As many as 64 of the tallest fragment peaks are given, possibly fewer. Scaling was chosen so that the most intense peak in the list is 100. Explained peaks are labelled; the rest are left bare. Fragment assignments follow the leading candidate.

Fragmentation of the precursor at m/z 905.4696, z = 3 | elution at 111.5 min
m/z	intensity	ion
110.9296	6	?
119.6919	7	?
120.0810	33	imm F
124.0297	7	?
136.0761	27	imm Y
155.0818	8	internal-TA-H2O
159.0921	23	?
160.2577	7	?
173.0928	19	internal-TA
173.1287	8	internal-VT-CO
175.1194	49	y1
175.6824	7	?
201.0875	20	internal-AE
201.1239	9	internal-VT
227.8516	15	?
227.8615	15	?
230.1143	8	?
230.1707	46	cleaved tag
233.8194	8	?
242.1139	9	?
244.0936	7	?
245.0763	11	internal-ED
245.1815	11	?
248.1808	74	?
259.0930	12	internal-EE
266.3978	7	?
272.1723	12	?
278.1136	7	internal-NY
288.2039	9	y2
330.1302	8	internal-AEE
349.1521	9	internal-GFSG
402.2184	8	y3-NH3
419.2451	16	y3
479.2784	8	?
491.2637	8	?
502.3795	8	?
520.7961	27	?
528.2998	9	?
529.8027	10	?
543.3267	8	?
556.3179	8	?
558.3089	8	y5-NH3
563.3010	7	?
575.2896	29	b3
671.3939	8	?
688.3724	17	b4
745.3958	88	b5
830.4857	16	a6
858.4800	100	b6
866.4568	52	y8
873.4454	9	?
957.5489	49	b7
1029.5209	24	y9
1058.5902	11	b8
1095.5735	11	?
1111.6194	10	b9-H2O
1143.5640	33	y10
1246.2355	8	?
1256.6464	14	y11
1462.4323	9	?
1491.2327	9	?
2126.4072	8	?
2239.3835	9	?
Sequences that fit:
  [TMT6plex]-TEDIGIVTAEEALNYGFSGVMLR - 0.99
Modifications: a TMT 6/10/11-plex tag on the N-terminus | Chemical formula: C117[13C]4H193N28[15N]O39S | Mass error: +1.3 ppm | From protein: Complex I-49kD (ND-49, Q9V4E0) | Position in protein: 277-299 | Protein's organism: Drosophila melanogaster | Neutral mass: 2713.387 Da | Residues whose order the peaks leave open: T1-D3, A9-A12, G16-V20

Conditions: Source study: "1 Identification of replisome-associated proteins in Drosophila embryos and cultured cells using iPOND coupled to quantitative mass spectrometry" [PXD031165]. Organism of origin: Drosophila melanogaster. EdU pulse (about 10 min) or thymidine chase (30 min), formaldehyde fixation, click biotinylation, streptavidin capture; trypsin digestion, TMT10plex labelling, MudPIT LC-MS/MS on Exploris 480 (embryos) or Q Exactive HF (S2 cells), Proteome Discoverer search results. Conditions of this sample: extract: iPOND streptavidin pull-down of EdU-labelled nascent chromatin; multiplexed conditions: EdU pulse and thymidine chase replicates. Cleaved with trypsin. Fragmented using HCD.